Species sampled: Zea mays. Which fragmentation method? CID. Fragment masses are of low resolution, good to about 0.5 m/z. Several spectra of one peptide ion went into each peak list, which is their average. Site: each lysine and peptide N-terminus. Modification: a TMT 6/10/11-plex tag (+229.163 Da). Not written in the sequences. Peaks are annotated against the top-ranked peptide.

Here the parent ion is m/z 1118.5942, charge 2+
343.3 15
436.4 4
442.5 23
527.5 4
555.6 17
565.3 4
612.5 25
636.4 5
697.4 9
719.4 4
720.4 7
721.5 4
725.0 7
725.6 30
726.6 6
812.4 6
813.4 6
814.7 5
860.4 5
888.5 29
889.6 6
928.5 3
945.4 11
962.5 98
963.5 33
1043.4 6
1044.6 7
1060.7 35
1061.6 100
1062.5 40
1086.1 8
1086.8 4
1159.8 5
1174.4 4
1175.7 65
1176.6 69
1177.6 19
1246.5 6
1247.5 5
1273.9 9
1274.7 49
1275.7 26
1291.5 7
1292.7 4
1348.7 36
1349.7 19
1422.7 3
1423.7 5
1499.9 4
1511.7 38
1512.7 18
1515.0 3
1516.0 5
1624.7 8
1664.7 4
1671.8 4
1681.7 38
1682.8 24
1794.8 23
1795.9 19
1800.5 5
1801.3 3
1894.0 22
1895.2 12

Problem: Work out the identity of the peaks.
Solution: 436.4 y3 | 565.3 y4 | 636.4 y5 | 962.5 y8 | 1061.6 y9 | 1176.6 y10 | 1348.7 y12 | 1511.7 y13 | 1624.7 y14 | 1681.7 y15 | 1794.8 y16 | 1894.0 y17 | 343.3 b1 | 442.5 b2 | 555.6 b3 | 612.5 b4 | 725.6 b5 | 888.5 b6 | 1060.7 b8 | 1175.7 b9 | 1274.7 b10 | 1499.9 b12 | 719.4 y6-H2O | 720.4 y6-NH3 | 945.4 y8-NH3 | 1044.6 y9-NH3 | 1664.7 y15-NH3 | 527.5 a3 | 697.4 a5 | 721.5 y6-NH3 13C | 726.6 b5 13C | 889.6 b6 13C | 963.5 y8 13C | 1062.5 y9 13C | 1177.6 y10 13C | 1275.7 b10 13C | 1349.7 y12 13C | 1512.7 y13 13C | 1682.8 y15 13C | 1795.9 y16 13C | 1895.2 y17 13C

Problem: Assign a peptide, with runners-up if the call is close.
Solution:
  IVIGLYGDDVPQTAENFR (0.99)

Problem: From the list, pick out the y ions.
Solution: y3, y4, y5, y8, y9, y10, y12, y13, y14, y15, y16 and y17.

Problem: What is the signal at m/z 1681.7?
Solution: The signal at m/z 1681.7 is annotated y15: the last 15 residues (GLYGDDVPQTAENFR), charge 1+.

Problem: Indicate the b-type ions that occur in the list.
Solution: b1, b2, b3, b4, b5, b6, b8, b9, b10 and b12.